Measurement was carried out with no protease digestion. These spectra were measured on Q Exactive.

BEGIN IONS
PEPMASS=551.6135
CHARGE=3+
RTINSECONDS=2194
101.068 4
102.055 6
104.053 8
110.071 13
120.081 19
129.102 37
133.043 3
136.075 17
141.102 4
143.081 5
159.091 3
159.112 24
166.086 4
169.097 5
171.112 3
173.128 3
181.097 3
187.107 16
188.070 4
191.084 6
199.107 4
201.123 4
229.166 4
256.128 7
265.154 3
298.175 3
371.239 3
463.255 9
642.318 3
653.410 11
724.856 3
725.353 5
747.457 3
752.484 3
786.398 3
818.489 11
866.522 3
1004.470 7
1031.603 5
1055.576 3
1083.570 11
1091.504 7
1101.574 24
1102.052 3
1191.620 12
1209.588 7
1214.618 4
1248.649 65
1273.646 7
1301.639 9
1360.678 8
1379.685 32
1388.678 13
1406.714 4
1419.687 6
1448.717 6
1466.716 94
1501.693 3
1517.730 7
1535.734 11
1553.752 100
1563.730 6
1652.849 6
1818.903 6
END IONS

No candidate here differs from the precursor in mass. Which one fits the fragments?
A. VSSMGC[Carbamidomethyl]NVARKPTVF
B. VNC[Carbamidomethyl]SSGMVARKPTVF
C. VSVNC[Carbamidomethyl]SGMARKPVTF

Answer: A
b and y ion matches: 13 for A, 7 for B and 7 for C.

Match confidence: 99%
Interpreted peaks:
y1	166.086
y2	265.154
y4	463.255
y6	747.457
y7	818.489
y9	1031.603
y10	1191.620
y11	1248.649
y12	1379.685
y13	1466.716
y14	1553.752
b2	187.107
b13	1388.678
y13-H2O	1448.717
y13-H2O++	724.856
y13-NH3++	725.353
y14-H2O	1535.734
b2-H2O	169.097
b3-H2O	256.128
a2	159.112
a13	1360.678
internal VA	171.112
internal TV-CO	173.128
internal PT-H2O	181.097
internal PT	199.107
internal TV	201.123
internal PTV	298.175
imm(M)	104.053
imm(F)	120.081
imm(C(cam))	133.043